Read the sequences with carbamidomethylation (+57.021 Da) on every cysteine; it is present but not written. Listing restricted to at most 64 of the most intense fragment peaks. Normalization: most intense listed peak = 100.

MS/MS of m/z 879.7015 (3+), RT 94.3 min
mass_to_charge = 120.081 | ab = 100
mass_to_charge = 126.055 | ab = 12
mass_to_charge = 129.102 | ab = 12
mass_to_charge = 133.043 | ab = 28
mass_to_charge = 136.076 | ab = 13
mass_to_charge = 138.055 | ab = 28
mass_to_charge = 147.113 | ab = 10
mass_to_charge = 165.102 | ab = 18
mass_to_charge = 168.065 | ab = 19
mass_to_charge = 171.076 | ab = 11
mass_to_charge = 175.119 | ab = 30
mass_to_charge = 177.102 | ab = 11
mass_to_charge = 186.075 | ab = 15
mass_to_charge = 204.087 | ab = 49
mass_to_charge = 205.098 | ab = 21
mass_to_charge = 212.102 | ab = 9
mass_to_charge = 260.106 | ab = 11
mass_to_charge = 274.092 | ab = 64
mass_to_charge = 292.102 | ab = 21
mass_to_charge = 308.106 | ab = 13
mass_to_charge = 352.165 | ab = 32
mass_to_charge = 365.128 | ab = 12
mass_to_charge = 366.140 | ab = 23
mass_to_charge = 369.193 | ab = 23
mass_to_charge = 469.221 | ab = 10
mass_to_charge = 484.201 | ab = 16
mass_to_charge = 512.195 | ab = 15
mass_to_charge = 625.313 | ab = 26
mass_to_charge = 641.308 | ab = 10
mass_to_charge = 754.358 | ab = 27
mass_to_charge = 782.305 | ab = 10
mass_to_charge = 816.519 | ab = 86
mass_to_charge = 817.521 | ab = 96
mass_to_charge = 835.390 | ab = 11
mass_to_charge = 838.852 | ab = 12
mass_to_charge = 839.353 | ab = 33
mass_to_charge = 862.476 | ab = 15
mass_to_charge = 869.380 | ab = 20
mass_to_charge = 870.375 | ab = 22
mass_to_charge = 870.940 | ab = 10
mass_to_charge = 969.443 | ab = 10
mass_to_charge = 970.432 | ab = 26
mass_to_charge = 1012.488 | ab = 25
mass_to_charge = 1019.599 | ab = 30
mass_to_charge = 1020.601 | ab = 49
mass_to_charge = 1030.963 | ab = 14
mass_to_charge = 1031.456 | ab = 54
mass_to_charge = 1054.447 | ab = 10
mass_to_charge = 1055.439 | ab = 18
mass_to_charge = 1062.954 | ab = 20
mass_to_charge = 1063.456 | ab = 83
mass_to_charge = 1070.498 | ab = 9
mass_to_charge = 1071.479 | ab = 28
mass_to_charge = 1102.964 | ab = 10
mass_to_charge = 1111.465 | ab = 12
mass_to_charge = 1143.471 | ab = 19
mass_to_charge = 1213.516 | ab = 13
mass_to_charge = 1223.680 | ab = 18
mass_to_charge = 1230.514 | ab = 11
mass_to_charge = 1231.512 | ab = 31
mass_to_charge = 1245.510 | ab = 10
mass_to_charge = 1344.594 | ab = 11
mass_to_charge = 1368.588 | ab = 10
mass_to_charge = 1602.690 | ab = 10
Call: FGFCPM(ox)AAHEEICTTN(deam)EGVMYR
Confidence in the match: 0.75
Runners-up: FGFCP(ox)MAAHEEICTTN(deam)EGVMYR, probability 0.25
Protein match: Fibronectin (FN1, P02751); Position in protein: 458-479; Organism: Homo sapiens; Neutral mass: 2636.083 Da
Fragment matches under the best match:
ion	m/z
y1 +R	175.119
y3 +MY	469.221
y5 +GV	625.313
y6 +E	754.358
y7 +N(deam)	869.380
y8 +T	970.432
y9 +T	1071.479
y10 +C	1231.512
y11 +I	1344.594
y13 +EE	1602.690
y14++ +H	870.375
y18++	1063.456
y19++ +C	1143.471
y21++ +GF	1245.510
b2 +FG	205.098
b3 +F	352.165
b4 +C	512.195
y9-NH3	1054.447
y10-H2O	1213.516
y18-CH4SO++	1031.456
y19-CH4SO++	1111.465
a2	177.102
a4	484.201
GFC internal	365.128
imm(F)	120.081
imm(C(cam))	133.043
imm(Y)	136.076

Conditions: The biological material was derived from Homo sapiens. Sample details: material: intervertebral disc; extract: 4M guanidine hydrochloride extract, tryptic peptides; fraction: high pH reversed-phase fraction 2. Digested with trypsin. Tandem mass spectra were obtained on Orbitrap Fusion Lumos by means of HCD fragmentation.